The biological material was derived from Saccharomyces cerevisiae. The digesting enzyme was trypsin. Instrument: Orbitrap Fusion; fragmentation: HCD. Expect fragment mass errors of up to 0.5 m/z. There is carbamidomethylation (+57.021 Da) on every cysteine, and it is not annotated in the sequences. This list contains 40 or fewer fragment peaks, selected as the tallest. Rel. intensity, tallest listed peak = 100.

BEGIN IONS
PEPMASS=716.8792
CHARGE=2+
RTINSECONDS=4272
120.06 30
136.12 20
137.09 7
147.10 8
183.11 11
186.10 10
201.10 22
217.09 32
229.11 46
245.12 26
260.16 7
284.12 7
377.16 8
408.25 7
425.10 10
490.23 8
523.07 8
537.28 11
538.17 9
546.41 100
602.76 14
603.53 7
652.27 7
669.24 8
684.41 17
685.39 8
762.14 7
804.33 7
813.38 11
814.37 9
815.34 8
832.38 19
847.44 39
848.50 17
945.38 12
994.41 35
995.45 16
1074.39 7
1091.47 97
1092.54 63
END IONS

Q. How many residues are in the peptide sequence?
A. Residues: 11.

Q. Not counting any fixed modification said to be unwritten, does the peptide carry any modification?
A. No reportable modification.

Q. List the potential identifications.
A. LDIPFYFNYIK
Assignment confidence: 0.99
Could also be: none in contention

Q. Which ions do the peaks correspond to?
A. Imm-F = 120.06, Imm-Y = 136.12, y_1 = 147.10, a_2 = 201.10, b_2 = 229.11, y_2 = 260.16, y_4 = 537.28, y_8 2+ = 546.41, y_9 2+ = 602.76, y_5 = 684.41, y_5 M+1 = 685.39, y_6 = 847.44, y_6 M+1 = 848.50, y_7 = 994.41, y_7 M+1 = 995.45, y_8-NH3 = 1074.39, y_8 = 1091.47, y_8 M+1 = 1092.54

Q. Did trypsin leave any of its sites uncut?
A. No, none.